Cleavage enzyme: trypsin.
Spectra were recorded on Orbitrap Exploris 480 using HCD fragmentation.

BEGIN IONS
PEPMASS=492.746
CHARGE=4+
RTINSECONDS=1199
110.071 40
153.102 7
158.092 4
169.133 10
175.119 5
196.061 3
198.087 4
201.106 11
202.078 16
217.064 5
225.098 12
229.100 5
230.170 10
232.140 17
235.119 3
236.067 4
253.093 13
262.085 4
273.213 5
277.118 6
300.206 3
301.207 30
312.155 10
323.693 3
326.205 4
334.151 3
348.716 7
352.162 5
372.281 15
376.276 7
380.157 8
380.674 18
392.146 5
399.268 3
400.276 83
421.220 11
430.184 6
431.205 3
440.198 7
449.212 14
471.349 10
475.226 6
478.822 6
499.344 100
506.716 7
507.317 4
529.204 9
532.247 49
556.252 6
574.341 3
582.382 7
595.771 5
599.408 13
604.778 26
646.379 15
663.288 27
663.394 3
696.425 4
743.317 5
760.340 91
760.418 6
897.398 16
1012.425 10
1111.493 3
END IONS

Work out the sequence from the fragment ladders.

For the precursor at m/z 492.746 in charge state 4+, the neutral mass is 1966.955 Da.

y ions read from the C-terminal end; the starting point is water plus a proton (19.018):
y1 175.119: +156.101 = R
y2 232.140: +57.021 = G
y ion 475.226: +243.086 = a gap that fits D + Q, or E + N, or G + W (order open)
y ion 532.247: +57.021 = G
y ion 663.288: +131.041 = M
y ion 760.340: +97.052 = P
y ion 897.398: +137.058 = H
y ion 1012.425: +115.027 = D
y ion 1111.493: +99.068 = V
Delta (MH+ - last y): 856.47 = a stretch that the mass alone does not identify

The b-ion series, read from the N-terminus, with a start of 1.007 (one proton):
b1 301.207: +300.200 = A with the terminal +229.16
b2 400.276: +99.069 = V
b3 499.344: +99.068 = V
b4 646.379: +147.035 = M(+15.99)
b5 760.418: +114.039 = N

Across the two ladders, b 760.418 to the complement of y 1111.493: 97.06 = P

Combined: (+229.16)-AVVM(+15.99)NPVDHPMG(243.086 Da)GR. These steps give only the mass of each gap.

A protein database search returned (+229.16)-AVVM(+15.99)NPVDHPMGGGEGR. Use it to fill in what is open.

243.086 = GGE (calculated 243.086)
Its calculated mass is 1966.956 Da, and the precursor gives 1966.955.

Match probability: 0.99
Peak identities:
110.071  Imm-H
158.092  y1-NH3
175.119  y1
201.106  int. PM-CO
225.098  int. DH-CO
229.100  int. PM
230.170  cleaved tag
232.140  y2
235.119  int. HP
253.093  int. DH
262.085  int. M(+15.99)N
273.213  a1
301.207  b1
312.155  int. PVD
352.162  int. VDH
372.281  a2
380.674  y8++
400.276  b2
440.198  y9-H2O++
449.212  int. PVDH
471.349  a3
475.226  y5
499.344  b3
506.716  y10++
529.204  int. PMGGGE
532.247  y6
556.252  y11++
582.382  b4-CH4SO
595.771  y12-H2O++
604.778  y12++
646.379  b4
663.288  y7
696.425  b5-CH4SO
743.317  y8-NH3
760.340  y8
760.418  b5
897.398  y9
1012.425  y10
1111.493  y11